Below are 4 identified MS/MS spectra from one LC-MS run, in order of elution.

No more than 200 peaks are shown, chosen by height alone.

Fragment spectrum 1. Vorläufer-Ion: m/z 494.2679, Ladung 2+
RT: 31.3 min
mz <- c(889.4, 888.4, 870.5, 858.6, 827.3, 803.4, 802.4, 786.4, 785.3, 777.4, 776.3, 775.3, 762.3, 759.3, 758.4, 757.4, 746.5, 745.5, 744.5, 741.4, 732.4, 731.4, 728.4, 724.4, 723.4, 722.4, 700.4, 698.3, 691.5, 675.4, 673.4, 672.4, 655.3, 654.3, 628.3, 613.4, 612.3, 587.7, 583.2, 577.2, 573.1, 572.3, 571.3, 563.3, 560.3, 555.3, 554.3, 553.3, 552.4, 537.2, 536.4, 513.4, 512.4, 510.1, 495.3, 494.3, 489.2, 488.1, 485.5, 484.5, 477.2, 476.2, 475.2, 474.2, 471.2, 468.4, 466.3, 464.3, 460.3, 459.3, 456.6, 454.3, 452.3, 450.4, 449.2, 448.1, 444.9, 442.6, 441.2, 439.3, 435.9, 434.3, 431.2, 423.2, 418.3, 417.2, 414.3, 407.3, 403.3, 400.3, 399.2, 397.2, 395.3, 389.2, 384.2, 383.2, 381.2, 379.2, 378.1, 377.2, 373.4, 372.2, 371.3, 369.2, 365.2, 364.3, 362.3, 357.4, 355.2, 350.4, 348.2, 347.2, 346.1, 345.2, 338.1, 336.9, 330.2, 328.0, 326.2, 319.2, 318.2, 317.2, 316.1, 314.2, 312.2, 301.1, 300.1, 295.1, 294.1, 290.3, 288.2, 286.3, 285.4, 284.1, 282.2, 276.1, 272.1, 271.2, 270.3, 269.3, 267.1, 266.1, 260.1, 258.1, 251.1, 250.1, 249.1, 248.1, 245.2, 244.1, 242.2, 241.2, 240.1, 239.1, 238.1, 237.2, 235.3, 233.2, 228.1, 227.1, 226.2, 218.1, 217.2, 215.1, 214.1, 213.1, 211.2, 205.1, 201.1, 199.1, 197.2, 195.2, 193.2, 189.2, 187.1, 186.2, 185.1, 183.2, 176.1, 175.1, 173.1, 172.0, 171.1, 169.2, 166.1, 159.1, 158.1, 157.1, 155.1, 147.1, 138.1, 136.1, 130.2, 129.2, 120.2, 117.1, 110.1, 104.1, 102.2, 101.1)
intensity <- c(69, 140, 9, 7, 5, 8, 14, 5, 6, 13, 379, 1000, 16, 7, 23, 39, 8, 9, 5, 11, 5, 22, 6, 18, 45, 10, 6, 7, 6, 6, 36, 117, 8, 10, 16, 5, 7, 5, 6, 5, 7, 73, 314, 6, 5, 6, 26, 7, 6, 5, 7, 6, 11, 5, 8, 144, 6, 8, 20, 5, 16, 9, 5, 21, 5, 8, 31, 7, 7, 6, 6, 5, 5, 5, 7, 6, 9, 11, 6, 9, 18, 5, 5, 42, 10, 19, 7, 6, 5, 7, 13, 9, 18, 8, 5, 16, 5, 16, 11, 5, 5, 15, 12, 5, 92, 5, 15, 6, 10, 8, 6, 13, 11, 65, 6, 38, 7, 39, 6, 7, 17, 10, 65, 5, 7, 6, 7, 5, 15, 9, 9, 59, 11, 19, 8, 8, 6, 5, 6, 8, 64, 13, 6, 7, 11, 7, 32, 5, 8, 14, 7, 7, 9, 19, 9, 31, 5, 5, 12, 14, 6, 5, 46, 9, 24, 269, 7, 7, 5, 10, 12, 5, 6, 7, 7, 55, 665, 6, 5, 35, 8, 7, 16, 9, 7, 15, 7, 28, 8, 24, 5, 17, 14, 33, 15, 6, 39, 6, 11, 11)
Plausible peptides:
  VLCTPEGIR - 0.90
Precursor neutral mass: 986.521 Da
Explained peaks: 775.3 (y7), 185.1 (a2), 776.3 (y7 isotope), 571.3 (y5), 213.1 (b2), 888.4 (y8), 672.4 (y6), 572.3 (y5 isotope), 889.4 (y8 isotope), 316.1 (b3), 345.2 (y3), 286.3 (y5++), 757.4 (y7-H2O), 336.9 (y6++), 673.4 (y6 isotope), 175.1 (y1), 157.1 (y1-H2O), 554.3 (y5-NH3), 474.2 (y4), 555.3 (y5-NH3 isotope), 475.2 (y4 isotope)

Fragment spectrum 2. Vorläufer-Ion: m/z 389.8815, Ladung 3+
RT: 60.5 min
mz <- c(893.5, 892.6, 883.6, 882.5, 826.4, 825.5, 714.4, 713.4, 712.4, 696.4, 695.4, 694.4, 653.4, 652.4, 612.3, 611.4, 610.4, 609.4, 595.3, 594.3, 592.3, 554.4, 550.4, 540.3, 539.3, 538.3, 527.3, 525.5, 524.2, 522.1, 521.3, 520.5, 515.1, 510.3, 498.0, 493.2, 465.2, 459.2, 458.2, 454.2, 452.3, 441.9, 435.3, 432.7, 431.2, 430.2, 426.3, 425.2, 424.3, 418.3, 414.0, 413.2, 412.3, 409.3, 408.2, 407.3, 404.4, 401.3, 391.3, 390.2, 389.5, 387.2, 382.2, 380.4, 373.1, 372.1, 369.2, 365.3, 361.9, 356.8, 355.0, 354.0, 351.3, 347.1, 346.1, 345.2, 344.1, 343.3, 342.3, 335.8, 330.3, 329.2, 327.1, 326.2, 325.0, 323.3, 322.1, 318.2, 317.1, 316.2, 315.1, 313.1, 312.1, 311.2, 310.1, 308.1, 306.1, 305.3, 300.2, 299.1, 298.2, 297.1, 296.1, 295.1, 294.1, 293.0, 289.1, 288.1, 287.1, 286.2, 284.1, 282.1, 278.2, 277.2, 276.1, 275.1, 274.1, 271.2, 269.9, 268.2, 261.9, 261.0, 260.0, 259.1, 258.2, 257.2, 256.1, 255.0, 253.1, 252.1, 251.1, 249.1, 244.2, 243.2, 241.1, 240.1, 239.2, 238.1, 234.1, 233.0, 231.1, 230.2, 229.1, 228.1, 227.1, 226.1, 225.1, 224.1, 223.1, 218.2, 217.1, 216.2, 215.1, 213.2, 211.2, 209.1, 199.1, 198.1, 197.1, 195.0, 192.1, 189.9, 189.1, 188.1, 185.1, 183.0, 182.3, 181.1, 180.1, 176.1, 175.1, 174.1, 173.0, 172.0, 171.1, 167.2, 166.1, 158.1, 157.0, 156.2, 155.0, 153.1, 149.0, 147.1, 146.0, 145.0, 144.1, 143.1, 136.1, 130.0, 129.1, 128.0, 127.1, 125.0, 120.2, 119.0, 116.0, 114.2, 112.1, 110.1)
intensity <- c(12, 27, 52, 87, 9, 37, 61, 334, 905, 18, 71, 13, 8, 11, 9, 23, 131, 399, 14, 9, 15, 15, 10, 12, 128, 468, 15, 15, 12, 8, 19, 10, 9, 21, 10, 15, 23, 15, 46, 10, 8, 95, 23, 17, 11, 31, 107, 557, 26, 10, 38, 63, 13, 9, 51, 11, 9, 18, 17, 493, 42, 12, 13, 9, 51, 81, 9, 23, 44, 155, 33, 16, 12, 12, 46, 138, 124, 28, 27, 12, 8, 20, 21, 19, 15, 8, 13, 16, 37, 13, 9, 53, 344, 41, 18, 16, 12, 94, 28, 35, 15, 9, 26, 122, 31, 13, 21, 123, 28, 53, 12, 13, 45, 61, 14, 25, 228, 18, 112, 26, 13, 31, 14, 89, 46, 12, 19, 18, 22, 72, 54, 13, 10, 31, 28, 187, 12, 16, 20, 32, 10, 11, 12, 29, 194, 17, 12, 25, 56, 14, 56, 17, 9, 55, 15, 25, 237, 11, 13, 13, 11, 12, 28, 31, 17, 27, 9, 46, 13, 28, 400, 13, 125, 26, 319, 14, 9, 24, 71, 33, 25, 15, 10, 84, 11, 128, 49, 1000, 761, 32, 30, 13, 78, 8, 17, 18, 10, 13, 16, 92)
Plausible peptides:
  DGLGLCALIHR - 0.90
Precursor neutral mass: 1166.623 Da
Explained peaks: 712.4 (y6), 425.2 (y3), 538.3 (y4), 175.1 (y1), 609.4 (y5), 312.1 (y2), 713.4 (y6 isotope), 356.8 (y6++), 610.4 (y5 isotope), 539.3 (y4 isotope), 145.0 (a2), 173.0 (b2), 295.1 (y2-NH3 or y8+++), 269.9 (y4++), 426.3 (y3 isotope), 441.9 (y8++), 305.3 (y5++), 110.1 (immonium H), 882.5 (y8), 372.1 (b8++), 413.2 (y7++), 286.2 (b3), 883.6 (y8 isotope), 825.5 (y7), 155.0 (b2-H2O), 826.4 (y7 isotope)

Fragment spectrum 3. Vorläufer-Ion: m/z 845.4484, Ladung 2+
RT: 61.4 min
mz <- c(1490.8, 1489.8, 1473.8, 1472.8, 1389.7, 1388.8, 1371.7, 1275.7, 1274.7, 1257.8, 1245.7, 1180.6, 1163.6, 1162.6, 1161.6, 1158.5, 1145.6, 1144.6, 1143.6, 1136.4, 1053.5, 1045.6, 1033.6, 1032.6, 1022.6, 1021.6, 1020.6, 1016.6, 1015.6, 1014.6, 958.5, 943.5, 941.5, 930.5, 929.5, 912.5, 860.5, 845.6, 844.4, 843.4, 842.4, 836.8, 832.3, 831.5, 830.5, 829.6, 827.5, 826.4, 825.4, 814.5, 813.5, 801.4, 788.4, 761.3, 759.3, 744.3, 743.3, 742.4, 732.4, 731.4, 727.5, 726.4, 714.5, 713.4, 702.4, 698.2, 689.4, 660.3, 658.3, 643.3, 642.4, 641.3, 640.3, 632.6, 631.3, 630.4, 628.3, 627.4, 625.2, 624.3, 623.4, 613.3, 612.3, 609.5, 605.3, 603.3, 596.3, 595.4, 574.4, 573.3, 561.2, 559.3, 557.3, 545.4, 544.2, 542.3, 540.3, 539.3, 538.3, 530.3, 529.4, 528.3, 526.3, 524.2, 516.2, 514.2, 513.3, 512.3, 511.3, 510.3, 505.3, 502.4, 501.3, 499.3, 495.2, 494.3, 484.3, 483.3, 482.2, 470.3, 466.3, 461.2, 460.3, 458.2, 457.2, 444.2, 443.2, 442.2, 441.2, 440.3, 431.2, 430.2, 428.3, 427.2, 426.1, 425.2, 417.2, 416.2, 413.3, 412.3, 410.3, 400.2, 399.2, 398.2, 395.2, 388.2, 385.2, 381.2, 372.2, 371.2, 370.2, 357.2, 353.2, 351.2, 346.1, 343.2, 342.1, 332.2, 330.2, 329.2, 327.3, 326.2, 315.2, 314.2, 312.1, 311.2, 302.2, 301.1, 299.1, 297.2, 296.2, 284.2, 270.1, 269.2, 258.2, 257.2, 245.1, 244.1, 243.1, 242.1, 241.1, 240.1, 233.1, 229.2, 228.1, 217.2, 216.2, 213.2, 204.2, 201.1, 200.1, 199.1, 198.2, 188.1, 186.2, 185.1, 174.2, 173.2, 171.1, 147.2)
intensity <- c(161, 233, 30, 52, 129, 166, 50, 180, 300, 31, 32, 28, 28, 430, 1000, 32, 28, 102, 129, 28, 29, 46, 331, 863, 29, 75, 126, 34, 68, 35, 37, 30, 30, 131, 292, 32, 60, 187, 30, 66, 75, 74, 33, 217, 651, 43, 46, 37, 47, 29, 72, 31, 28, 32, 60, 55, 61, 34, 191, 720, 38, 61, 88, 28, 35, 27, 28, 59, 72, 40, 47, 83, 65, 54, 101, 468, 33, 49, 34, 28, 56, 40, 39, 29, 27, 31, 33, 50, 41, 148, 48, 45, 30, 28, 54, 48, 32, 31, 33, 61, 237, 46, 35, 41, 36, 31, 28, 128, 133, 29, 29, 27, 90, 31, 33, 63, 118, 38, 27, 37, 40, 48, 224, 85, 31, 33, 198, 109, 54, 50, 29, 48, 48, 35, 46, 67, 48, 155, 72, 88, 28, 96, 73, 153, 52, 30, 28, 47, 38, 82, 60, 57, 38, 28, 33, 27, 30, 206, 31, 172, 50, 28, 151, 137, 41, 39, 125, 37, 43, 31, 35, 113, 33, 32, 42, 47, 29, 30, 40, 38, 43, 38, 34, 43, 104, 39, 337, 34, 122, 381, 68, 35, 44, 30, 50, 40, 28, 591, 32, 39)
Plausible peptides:
  TVTNLECVVTGLQQGK - 0.90
Precursor neutral mass: 1688.882 Da
Explained peaks: 1161.6 (y11), 1032.6 (y10), 731.4 (y7), 830.5 (y8), 173.2 (a2), 630.4 (y6), 1162.6 (y11 isotope), 201.1 (b2), 1033.6 (y10 isotope), 1274.7 (y12), 929.5 (y9), 529.4 (b5), 1489.8 (y14), 460.3 (y4), 831.5 (y8 isotope), 332.2 (y3), 443.2 (y4-NH3), 732.4 (y7 isotope), 1275.7 (y12 isotope), 1388.8 (y13), 1490.8 (y14 isotope), 416.2 (b4), 398.2 (b4-H2O), 315.2 (y3-NH3), 573.3 (y5), 314.2 (y3-H2O), 511.3 (b5-H2O), 930.5 (y9 isotope), 1389.7 (y13 isotope), 1143.6 (y11-H2O), 302.2 (b3), 204.2 (y2), 284.2 (b3-H2O), 442.2 (y4-H2O), 631.3 (y6 isotope), 501.3 (a5), 714.5 (y7-NH3), 641.3 (b6-NH3), 842.4 (b8-H2O), 658.3 (b6), 1015.6 (y10-NH3), 640.3 (b6-H2O), 530.3 (b5 isotope), 743.3 (b7-H2O), 860.5 (b8), 1472.8 (y14-NH3), 1371.7 (y13-NH3), 186.2 (y2-H2O), 417.2 (b4 isotope), 461.2 (y4 isotope), 574.4 (y5 isotope), 613.3 (y6-NH3), 147.2 (y1), 1014.6 (y10-H2O), 1016.6 (y10-NH3 isotope), 444.2 (y4-NH3 isotope), 761.3 (b7), 912.5 (y9-NH3), 941.5 (b9-H2O), 1473.8 (y14-NH3 isotope), 388.2 (a4), 713.4 (y7-H2O)

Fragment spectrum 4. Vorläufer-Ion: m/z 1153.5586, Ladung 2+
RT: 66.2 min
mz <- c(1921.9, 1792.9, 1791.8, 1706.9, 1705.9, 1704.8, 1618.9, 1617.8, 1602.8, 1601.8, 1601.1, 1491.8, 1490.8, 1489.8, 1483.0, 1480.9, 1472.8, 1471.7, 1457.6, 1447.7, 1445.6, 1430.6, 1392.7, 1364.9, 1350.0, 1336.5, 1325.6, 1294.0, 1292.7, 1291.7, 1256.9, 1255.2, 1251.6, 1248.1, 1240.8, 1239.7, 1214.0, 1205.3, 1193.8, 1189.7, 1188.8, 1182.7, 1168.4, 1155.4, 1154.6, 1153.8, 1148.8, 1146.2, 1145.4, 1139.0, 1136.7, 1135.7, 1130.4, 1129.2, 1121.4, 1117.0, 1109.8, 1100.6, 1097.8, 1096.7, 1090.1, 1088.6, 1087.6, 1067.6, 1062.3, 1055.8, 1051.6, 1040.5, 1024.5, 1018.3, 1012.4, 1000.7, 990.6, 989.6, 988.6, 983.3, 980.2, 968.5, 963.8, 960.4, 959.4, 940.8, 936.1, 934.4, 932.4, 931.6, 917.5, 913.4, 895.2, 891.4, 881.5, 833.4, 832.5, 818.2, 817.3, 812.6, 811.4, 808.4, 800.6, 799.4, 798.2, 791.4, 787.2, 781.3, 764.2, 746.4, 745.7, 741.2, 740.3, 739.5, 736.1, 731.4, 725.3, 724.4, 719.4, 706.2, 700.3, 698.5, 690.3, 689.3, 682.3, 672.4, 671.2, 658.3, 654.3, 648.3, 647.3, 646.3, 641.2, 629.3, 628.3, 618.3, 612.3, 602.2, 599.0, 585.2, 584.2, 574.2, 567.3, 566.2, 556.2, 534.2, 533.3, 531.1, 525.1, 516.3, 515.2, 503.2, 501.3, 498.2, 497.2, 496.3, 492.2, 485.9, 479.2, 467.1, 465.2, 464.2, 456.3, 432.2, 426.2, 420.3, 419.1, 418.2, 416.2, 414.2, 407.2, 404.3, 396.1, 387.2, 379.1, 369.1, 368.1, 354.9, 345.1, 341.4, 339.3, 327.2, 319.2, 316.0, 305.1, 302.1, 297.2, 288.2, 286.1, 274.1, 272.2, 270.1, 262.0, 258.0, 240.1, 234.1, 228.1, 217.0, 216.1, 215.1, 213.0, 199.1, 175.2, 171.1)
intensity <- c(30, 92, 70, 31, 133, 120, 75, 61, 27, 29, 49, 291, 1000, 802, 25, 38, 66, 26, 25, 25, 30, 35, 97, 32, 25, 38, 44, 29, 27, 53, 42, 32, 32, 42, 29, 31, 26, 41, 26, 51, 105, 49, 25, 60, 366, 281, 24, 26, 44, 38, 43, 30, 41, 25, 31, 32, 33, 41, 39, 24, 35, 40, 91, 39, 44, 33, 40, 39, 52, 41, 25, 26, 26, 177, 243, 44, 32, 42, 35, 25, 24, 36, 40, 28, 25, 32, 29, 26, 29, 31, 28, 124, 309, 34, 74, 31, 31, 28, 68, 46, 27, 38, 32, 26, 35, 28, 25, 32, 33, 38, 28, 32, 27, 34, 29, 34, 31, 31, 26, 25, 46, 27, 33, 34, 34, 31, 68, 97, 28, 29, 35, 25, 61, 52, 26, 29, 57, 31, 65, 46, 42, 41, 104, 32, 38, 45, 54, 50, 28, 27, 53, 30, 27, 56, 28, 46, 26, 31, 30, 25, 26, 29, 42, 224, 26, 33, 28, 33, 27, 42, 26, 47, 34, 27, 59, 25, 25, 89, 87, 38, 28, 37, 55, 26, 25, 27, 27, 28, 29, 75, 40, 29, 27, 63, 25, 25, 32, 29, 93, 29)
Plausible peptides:
  VASEQSSQPTCTVGVWIDVGSR - 0.90
Precursor neutral mass: 2305.103 Da
Explained peaks: 1489.8 (y14), 832.5 (y7), 988.6 (y9), 418.2 (y4), 989.6 (y9 isotope), 1705.9 (y16 isotope), 833.4 (y7 isotope), 1704.8 (y16), 1188.8 (y11), 533.3 (y5), 646.3 (y6), 1392.7 (y13), 175.2 (y1), 1792.9 (y17 isotope), 1087.6 (y10), 319.2 (y3), 1618.9 (y15 isotope), 817.3 (b8), 1791.8 (y17), 1617.8 (y15), 584.2 (b6-H2O), 497.2 (b5-H2O), 1291.7 (y12), 602.2 (b6), 1189.7 (y11 isotope), 369.1 (b4-H2O), 799.4 (b8-H2O), 419.1 (y4 isotope), 387.2 (b4), 534.2 (y5 isotope), 240.1 (b3-H2O), 1088.6 (y10 isotope), 818.2 (b8 isotope), 671.2 (b7-H2O), 931.6 (y8), 171.1 (b2), 1292.7 (y12 isotope), 1471.7 (y14-H2O), 689.3 (b7)

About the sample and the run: The specimen is from Homo sapiens. Experimental condition: material: skeletal muscle biopsy; clinical group: healthy (no neuromuscular disorder); extract: whole tissue protein lysate, tryptic digest. Peptides were generated by digestion with trypsin. Precursors were fragmented using HCD; instrument: Orbitrap Fusion Lumos. Fragment tolerance: 0.5 m/z.